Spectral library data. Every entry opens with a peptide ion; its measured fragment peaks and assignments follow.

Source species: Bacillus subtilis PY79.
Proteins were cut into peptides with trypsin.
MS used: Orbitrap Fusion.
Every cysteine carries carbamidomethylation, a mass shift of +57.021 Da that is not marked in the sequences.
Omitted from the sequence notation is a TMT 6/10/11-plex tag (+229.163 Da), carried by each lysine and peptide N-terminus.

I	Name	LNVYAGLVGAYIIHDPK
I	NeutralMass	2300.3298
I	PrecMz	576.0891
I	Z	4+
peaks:
110.07 <37> = Imm-H;
120.08 <34>;
136.08 <367> = Imm-Y;
228.14 <25> = int(VGA);
230.17 <71> = whole tag;
235.11 <26> = int(YA);
251.15 <28> = int(IH);
253.09 <73> = int(HD);
259.27 <126>;
292.13 <153> = int(YAG);
343.26 <46> = b(1);
366.18 <39> = int(IHD);
376.28 <97> = y(1);
377.22 <47>;
391.20 <29> = int(VYAG);
405.22 <94> = int(YAGL);
457.30 <249> = b(2);
472.33 <31>;
473.33 <1000> = y(2);
504.28 <28>;
528.37 <155> = a(3);
556.37 <525> = b(3);
588.36 <159> = y(3);
691.44 <51> = a(4);
719.43 <327> = b(4);
725.42 <355> = y(4);
770.39 <41>;
789.46 <31>;
790.47 <203> = b(5);
838.50 <188> = y(5);
847.49 <688> = b(6);
932.58 <53> = a(7);
951.59 <93> = y(6);
960.58 <153> = b(7);
985.58 <24>;
1114.65 <61> = y(7);
1185.68 <31>;
1242.71 <204> = y(9);
1341.78 <84> = y(10);
1511.88 <30> = y(12)
P(correct): 99%